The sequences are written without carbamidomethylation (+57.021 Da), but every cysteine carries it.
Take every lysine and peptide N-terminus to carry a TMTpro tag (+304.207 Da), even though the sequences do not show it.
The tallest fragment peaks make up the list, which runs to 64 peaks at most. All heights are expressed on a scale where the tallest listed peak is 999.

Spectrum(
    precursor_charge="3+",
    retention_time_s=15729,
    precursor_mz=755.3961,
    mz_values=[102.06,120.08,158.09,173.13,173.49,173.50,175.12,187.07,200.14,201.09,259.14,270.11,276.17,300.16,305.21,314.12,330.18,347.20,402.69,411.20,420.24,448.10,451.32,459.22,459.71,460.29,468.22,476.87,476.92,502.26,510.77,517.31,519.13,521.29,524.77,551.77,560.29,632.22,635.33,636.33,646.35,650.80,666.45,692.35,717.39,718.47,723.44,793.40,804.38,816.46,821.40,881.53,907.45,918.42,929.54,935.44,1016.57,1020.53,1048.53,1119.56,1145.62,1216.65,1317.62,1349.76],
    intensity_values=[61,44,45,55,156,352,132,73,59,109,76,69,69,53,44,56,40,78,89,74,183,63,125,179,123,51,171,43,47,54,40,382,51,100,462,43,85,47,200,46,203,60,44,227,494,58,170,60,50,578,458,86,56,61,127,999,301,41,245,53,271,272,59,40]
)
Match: DTNGENIAESLVAEGLATR
ID confidence: firm, 99%
Mods: only the fixed ones | Molecular formula: C88[13C]7H159N25[15N]2O36 | Monoisotopic mass: 2263.1617 Da | Error: +2.1 ppm | Intensity explained: 68% | Backbone bonds with an ion: 18 of 18 | Residues whose order the peaks leave open: none
Assignments:
102.06 → imm. E
158.09 → y1-NH3
175.12 → y1
187.07 → int. GE
201.09 → int. AE
259.14 → y2-NH3
276.17 → y2
300.16 → int. VAE
305.21 → intact tag
330.18 → y3-NH3
347.20 → y3
420.24 → b1
460.29 → y4
517.31 → y5
521.29 → b2
635.33 → b3
646.35 → y6
692.35 → b4
717.39 → y7
793.40 → a5
804.38 → b5-NH3
816.46 → y8
821.40 → b5
907.45 → a6
918.42 → b6-NH3
929.54 → y9
935.44 → b6
1016.57 → y10
1020.53 → a7
1048.53 → b7
1119.56 → b8
1145.62 → y11
1216.65 → y12
1317.62 → b10-H2O

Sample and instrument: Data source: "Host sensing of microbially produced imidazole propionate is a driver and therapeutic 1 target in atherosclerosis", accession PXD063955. Sample origin: Mus musculus. The protease used was trypsin. Fragmentation by HCD; spectra measured on Orbitrap Fusion.